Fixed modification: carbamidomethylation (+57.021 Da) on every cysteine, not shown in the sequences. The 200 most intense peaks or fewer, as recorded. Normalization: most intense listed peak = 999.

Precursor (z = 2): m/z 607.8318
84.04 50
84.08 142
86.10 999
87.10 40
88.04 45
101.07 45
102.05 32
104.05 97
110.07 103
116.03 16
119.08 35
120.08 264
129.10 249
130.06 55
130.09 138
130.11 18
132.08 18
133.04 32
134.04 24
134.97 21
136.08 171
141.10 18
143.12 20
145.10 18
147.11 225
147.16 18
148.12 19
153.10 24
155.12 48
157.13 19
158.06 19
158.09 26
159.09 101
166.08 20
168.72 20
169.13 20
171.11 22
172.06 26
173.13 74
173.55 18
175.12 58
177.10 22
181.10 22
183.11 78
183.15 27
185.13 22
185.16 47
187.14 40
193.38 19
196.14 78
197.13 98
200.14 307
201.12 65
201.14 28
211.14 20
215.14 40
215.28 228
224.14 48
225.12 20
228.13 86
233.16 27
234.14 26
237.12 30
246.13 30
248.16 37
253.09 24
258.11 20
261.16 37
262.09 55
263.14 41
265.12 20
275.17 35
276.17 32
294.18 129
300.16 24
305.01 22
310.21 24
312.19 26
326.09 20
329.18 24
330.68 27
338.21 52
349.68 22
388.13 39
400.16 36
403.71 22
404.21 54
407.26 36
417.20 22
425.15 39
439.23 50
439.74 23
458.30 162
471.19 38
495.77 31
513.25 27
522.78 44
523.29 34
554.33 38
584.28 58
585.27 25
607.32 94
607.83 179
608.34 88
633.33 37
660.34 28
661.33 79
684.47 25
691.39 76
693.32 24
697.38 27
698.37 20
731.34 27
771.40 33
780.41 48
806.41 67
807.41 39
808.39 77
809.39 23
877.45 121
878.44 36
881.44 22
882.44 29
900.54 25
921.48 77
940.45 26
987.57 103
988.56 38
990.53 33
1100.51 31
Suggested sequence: [Gln->pyro-Glu]-QLIADHFLFK
ID confidence: 99%
Mods: cyclisation to pyroglutamate on the N-terminus; Molecular formula: C60H87N13O14; Precursor mass error: -0.4 ppm; Bonds covered: 8 of 9; Neutral mass: 1213.649 Da; Stretches of unproven order: Q1-L2
Ion assignments:
84.04,a1
84.08,immonium K-NH3
86.10,immonium L/I
87.10,immonium L/I iso1
88.04,immonium D
101.07,immonium Q
110.07,immonium H
120.08,immonium F
129.10,y1-H2O
130.09,y1-NH3
130.11,y1-H2O iso1
147.11,y1
148.12,y1 iso1
157.13,int(IA-CO)
185.13,int(IA)
197.13,a2
225.12,b2
233.16,int(FL-CO)
253.09,int(DH)
261.16,int(FL)
276.17,y2-H2O
294.18,y2
310.21,a3
338.21,b3
400.16,int(DHF)
403.71,y6++
407.26,y3
439.23,y7++
471.19,int(ADHF)
495.77,y8++
554.33,y4
607.83,prec++
633.33,a6
661.33,b6
691.39,y5
806.41,y6
807.41,y6 iso1
808.39,b7
809.39,b7 iso1
877.45,y7
921.48,b8
990.53,y8

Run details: Digestion was done with trypsin. Spectra were acquired by HCD fragmentation; the instrument was Q Exactive HF-X.